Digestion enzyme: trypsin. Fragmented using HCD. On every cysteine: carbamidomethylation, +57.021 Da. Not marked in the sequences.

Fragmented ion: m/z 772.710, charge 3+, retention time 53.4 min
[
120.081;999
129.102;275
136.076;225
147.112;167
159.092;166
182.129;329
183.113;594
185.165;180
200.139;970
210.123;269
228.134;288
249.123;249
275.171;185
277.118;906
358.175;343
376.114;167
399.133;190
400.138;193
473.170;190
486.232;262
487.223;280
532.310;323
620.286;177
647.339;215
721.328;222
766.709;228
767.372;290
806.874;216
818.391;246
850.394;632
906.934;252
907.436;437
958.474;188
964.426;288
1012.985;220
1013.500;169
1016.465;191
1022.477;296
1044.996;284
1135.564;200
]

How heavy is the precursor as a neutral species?
Applying (m/z − 1.00728) × 3 yields 2315.108 Da.

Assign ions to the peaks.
{"y1+": 147.112, "y2+": 275.171, "y4+": 532.310, "y5+": 647.339, "y8+": 1022.477, "y9+": 1135.564, "y14++": 806.874, "y15++": 850.394, "y16++": 906.934, "y18++": 1044.996, "b2+": 228.134, "y1-H2O+": 129.102, "y15-CH4SO++": 818.391, "b2-H2O+": 210.123, "b3-NH3+": 358.175, "b4-H2O+": 486.232, "b4-NH3+": 487.223, "b10-H2O+": 1016.465, "a2+": 200.139, "p-H2O+++": 766.709, "FE-CO internal": 249.123, "FE internal": 277.118, "immonium F": 120.081, "y16++ M+1": 907.436}

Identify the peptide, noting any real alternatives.
QVFEISSGEGFLDM(ox)IDKEQK
Confidence: 99%
Competing matches: none found

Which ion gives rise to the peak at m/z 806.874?
m/z 806.874 represents y14++, namely the last 14 residues (SGEGFLDMIDKEQK), charge 2+.